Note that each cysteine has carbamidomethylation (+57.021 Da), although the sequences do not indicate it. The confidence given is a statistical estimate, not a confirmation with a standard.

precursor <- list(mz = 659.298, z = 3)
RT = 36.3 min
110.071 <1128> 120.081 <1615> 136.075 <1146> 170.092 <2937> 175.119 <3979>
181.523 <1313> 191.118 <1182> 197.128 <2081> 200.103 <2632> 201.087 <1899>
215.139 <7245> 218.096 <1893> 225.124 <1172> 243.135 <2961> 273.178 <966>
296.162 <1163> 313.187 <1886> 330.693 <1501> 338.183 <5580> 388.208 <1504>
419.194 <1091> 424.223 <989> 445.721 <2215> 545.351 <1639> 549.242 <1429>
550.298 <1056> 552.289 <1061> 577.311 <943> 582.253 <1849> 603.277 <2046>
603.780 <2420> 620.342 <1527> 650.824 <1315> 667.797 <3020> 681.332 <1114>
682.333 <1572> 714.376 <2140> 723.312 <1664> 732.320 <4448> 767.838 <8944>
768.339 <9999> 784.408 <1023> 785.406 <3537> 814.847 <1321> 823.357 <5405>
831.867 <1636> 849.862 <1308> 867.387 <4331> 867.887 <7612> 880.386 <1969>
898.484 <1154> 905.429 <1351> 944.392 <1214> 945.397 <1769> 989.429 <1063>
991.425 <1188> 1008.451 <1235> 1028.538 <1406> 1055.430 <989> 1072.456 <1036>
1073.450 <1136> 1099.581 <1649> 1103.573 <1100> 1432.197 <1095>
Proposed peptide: ELAQAEEAEDDDDTLRR (confidence 0.99)
Modifications: none
Chemical formula: C78H126N24O36
Calculated mass: 1974.8767 Da
Matched intensity: 55%
Bond coverage: 11 of 16
Species: Toxoplasma gondii
Observed mass: 1974.872 Da
Peak labels:
y1+ 175.119
a2+ 215.139
b2-H2O+ 225.124
b2+ 243.135
y4++ 273.178
b3-H2O+ 296.162
int. LAQ 313.187
y5++ 330.693
y6++ 388.208
b4-H2O+ 424.223
y7++ 445.721
y4+ 545.351
y10++ 603.277
y10++ M+1 603.780
y11++ 667.797
y12-H2O++ 723.312
y12++ 732.320
y13++ 767.838
y13++ M+1 768.339
y14-NH3++ 823.357
y14++ 831.867
y15++ 867.387
y15++ M+1 867.887

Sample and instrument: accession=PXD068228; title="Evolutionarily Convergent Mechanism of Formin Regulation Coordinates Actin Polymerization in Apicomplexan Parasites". Sampled organism(s): Toxoplasma gondii ME49. Sample conditions: strain: ME49; extract: in-gel tryptic digest. Protease for the digest: trypsin. The instrument was Orbitrap Eclipse.